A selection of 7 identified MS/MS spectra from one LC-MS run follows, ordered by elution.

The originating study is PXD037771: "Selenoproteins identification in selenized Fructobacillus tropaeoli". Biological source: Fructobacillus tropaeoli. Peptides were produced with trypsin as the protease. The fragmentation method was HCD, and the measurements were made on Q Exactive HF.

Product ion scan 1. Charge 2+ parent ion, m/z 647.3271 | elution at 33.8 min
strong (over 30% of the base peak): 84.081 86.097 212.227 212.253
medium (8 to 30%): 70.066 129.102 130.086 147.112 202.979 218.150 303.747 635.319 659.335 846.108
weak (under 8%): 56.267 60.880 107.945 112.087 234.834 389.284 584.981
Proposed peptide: LSYRDPENTAK (high)
PTMs: none | Calculated mass: 1292.6361 Da | Protein match: Threonine--tRNA ligase (thrS, A0A3F3GWV5) | Position in protein: 426-436 | Residues the ladder does not order: L1-D5, P6-T9
Ions assigned: 147.112 y1 +K, 218.150 y2 +A, 659.335 y6, 635.319 b5, 129.102 y1-H2O, 130.086 y1-NH3, 70.066 imm. P, 84.081 imm. K-NH3, 86.097 imm. L/I, 112.087 imm. R-NH3

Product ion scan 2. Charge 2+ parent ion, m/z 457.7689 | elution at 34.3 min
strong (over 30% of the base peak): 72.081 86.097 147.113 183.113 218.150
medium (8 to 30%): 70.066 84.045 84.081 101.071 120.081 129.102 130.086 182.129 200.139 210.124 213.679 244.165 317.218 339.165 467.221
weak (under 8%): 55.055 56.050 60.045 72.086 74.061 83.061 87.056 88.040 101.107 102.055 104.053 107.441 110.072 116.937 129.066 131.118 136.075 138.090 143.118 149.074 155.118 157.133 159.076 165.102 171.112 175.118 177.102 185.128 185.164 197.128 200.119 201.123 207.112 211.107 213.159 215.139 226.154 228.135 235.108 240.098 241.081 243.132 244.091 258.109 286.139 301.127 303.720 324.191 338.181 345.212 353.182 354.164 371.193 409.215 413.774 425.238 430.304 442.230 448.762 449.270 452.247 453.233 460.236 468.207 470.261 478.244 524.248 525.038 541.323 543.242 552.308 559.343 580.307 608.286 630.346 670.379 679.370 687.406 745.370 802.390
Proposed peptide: QVQEIVAK (very high)
PTMs: none | Calculated mass: 913.5233 Da | Protein match: ABC transporter substrate-binding protein (mtsA2, A0A3F3H2L0) | Position in protein: 295-302 | Residues the ladder does not order: Q1-V2
Ions assigned: 147.113 y1 +K, 218.150 y2 +A, 317.218 y3 +V, 430.304 y4 +I, 559.343 y5 +E, 687.406 y6 +Q, 228.135 b2 +QV, 129.102 y1-H2O, 130.086 y1-NH3, 201.123 y2-NH3, 670.379 y6-NH3, 210.124 b2-H2O, 211.107 b2-NH3, 338.181 b3-H2O, 339.165 b3-NH3, 467.221 b4-H2O, 468.207 b4-NH3, 580.307 b5-H2O, 679.370 b6-H2O, 101.071 a1, 200.139 a2, 448.762 precursor-H2O++, 143.118 VA-CO internal, 171.112 VA internal, 185.164 IV-CO internal, 213.159 IV internal, 215.139 EI-CO internal, 240.098 QE-H2O internal, 243.132 EI internal, 258.109 QE internal, 353.182 QEI-H2O internal, 371.193 QEI internal, 470.261 VQEI internal, 72.081 imm. V, 84.045 imm. E-H2O, 84.081 imm. K-NH3, 86.097 imm. L/I, 101.107 imm. K, 102.055 imm. E

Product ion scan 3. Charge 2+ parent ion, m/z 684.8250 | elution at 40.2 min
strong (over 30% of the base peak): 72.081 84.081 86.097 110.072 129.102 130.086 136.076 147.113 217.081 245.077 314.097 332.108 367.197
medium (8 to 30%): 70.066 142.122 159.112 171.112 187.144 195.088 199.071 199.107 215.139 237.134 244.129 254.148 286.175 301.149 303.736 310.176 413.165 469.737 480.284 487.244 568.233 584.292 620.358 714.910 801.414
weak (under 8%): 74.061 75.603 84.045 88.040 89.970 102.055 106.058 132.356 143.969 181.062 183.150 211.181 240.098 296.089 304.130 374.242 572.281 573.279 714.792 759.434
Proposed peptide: DESVHGTYIGYK (very high)
PTMs: none | Calculated mass: 1367.6357 Da | Protein match: ribonucleoside-diphosphate reductase (nrdF, A0A3F3HC31) | Position in protein: 196-207 | Residues the ladder does not order: D1-E2, G6-Y8
Ions assigned: 147.113 y1 +K, 310.176 y2 +Y, 367.197 y3 +G, 480.284 y4 +I, 801.414 y7 +GTY, 469.737 y8++ +H, 245.077 b2 +DE, 332.108 b3 +S, 568.233 b5 +VH, 129.102 y1-H2O, 130.086 y1-NH3, 314.097 b3-H2O, 413.165 b4-H2O, 304.130 b6-H2O++, 88.040 a1, 217.081 a2, 171.112 IG internal, 195.088 HG internal, 237.134 VH internal, 72.081 imm. V, 74.061 imm. T, 84.045 imm. E-H2O, 84.081 imm. K-NH3, 86.097 imm. L/I, 102.055 imm. E, 110.072 imm. H, 136.076 imm. Y

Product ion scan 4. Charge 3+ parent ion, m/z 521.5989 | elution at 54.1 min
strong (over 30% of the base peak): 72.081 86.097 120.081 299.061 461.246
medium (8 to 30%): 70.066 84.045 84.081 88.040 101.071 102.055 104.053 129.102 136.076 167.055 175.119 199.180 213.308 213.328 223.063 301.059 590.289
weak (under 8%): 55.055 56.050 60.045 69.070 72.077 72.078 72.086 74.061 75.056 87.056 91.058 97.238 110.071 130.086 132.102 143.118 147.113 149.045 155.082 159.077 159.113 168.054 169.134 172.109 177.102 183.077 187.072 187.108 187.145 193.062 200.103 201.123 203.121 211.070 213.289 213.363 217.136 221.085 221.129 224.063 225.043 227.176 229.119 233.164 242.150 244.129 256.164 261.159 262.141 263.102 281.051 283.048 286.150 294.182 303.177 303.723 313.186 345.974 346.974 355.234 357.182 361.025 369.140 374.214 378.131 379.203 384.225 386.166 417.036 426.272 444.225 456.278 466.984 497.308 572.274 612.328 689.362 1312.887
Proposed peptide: LLQAADFDVESAQR (very high)
PTMs: none | Calculated mass: 1561.7736 Da | Protein match: ATP-dependent Clp protease ATP-binding subunit ClpX (clpX, A0A3F3GX74) | Position in protein: 175-188 | Residues the ladder does not order: F7-D8
Ions assigned: 175.119 y1 +R, 303.177 y2 +Q, 374.214 y3 +A, 461.246 y4 +S, 590.289 y5 +E, 689.362 y6 +V, 227.176 b2 +LL, 355.234 b3 +Q, 426.272 b4 +A, 497.308 b5 +A, 612.328 b6 +D, 286.150 y2-NH3, 444.225 y4-NH3, 572.274 y5-H2O, 199.180 a2, 159.077 SA internal, 172.109 QA-CO internal, 187.072 AD internal, 200.103 QA internal, 201.123 VE-CO internal, 229.119 VE internal, 242.150 LQ internal, 263.102 DF internal, 313.186 LQA internal, 378.131 DFD internal, 384.225 LQAA internal, 386.166 QAAD internal, 60.045 imm. S, 72.081 imm. V, 84.045 imm. E-H2O, 86.097 imm. L/I, 88.040 imm. D, 101.071 imm. Q, 102.055 imm. E, 120.081 imm. F

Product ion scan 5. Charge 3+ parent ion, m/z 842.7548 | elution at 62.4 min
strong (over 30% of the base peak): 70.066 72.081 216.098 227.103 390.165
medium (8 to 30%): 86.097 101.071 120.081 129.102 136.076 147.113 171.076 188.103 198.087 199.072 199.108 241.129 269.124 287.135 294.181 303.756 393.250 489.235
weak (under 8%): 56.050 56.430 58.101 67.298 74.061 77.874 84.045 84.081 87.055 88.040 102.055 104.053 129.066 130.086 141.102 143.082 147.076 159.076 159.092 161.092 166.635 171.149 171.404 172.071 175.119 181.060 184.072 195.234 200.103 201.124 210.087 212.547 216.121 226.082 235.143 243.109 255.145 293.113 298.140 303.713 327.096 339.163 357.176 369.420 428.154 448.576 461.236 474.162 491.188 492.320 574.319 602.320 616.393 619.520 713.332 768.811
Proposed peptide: NTAPEYVLSANYGFGGHNAAVVFK (high)
PTMs: none | Calculated mass: 2525.2339 Da | Residues the ladder does not order: N1-T2, P4-Y12, G13-A20
Ions assigned: 147.113 y1 +K, 74.061 y1++, 294.181 y2 +F, 393.250 y3 +V, 492.320 y4 +V, 602.320 y12++, 216.098 b2 +NT, 287.135 b3 +A, 129.102 y1-H2O, 130.086 y1-NH3, 198.087 b2-H2O, 199.072 b2-NH3, 269.124 b3-H2O, 87.055 a1, 188.103 a2, 143.082 AA internal, 159.076 SA internal, 199.108 PE-CO internal, 201.124 LS internal, 227.103 PE internal, 293.113 EY internal, 298.140 APE internal, 390.165 PEY internal, 489.235 PEYV internal, 70.066 imm. P, 72.081 imm. V, 84.045 imm. E-H2O, 84.081 imm. K-NH3, 86.097 imm. L/I, 102.055 imm. E, 120.081 imm. F, 136.076 imm. Y

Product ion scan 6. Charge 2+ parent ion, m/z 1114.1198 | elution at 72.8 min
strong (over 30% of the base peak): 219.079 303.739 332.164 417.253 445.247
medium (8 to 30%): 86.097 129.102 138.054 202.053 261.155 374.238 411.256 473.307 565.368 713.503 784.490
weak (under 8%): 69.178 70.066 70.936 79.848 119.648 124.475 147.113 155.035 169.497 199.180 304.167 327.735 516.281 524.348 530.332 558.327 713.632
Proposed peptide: AM(+15.99)LIIADDITGEALPTLVLNK (high)
PTMs: oxidation on M2 | Calculated mass: 2226.2181 Da | Protein match: Chaperonin GroEL (groEL, A0A3F3GZF0) | Position in protein: 244-264 | Residues the ladder does not order: A1-M2, A6-L14, P15-L17
Ions assigned: 147.113 y1 +K, 261.155 y2 +N, 374.238 y3 +L, 473.307 y4 +V, 784.490 y7 +PTL, 219.079 b2 +AM(+15.99), 332.164 b3 +L, 445.247 b4 +I, 558.327 b5 +I, 129.102 y1-H2O, 565.368 b6-CH4SO, 304.167 a3, 417.253 a4, 411.256 PTLV internal, 70.066 imm. P, 86.097 imm. L/I

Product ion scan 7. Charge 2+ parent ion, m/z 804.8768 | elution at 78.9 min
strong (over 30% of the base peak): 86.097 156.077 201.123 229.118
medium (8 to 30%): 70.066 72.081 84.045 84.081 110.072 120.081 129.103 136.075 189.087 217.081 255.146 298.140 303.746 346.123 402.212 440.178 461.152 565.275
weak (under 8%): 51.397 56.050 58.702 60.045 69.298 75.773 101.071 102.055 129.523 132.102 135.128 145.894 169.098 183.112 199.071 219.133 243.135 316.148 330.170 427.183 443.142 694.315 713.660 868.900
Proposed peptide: DLSEEDLLEYFVH (very high)
PTMs: none | Calculated mass: 1607.7355 Da | Residues the ladder does not order: D1-L2, E4-L8
Ions assigned: 156.077 y1 +H, 255.146 y2 +V, 402.212 y3 +F, 565.275 y4 +Y, 694.315 y5 +E, 229.118 b2 +DL, 316.148 b3 +S, 298.140 b3-H2O, 427.183 b4-H2O, 201.123 a2, 189.087 SE-CO internal, 199.071 SE-H2O internal, 217.081 SE internal, 243.135 LE internal, 346.123 SEE internal, 440.178 EYF internal, 461.152 SEED internal, 60.045 imm. S, 72.081 imm. V, 84.045 imm. E-H2O, 86.097 imm. L/I, 102.055 imm. E, 110.072 imm. H, 120.081 imm. F, 136.075 imm. Y